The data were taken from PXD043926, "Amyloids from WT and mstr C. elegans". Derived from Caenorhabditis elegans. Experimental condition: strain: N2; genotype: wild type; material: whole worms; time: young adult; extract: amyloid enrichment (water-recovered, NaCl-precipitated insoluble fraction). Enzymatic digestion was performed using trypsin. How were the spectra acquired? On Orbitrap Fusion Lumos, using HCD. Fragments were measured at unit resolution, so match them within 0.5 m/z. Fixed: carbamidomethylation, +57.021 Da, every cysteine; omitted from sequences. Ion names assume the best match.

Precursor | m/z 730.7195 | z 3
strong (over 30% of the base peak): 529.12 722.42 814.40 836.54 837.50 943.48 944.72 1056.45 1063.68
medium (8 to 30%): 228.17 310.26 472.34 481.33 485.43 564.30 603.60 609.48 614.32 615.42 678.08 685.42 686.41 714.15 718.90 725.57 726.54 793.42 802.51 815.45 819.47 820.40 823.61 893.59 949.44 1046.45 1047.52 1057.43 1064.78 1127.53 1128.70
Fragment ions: 310.26 [y_2], 481.33 [y_3], 609.48 [y_4], 722.42 [y_5], 836.54 [y_6], 949.44 [y_7], 1063.68 [y_8], 485.43 [b_4], 614.32 [b_5], 685.42 [b_6], 814.40 [b_7], 943.48 [b_8], 472.34 [b_8 2+], 1056.45 [b_9], 529.12 [b_9 2+], 1127.53 [b_10], 564.30 [b_10 2+], 678.08 [b_12 2+], 819.47 [y_6-NH3], 815.45 [b_7 isotope], 837.50 [y_6 isotope], 1057.43 [b_9 isotope], 1064.78 [y_8 isotope], 1128.70 [b_10 isotope]
Peptide: KQVEEAEELANLNLQK[Carbamyl]YK (fairly high)
Formula: C95H156N26O33 | Calculated mass: 2189.1328 Da | Explained intensity: 70% | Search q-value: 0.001 | Source protein: Myosin-4 (unc-54, P02566) | Location: 1889-1906 | Protein's organism: Caenorhabditis elegans | Stretches of unproven order: K1-E4, Y17-K18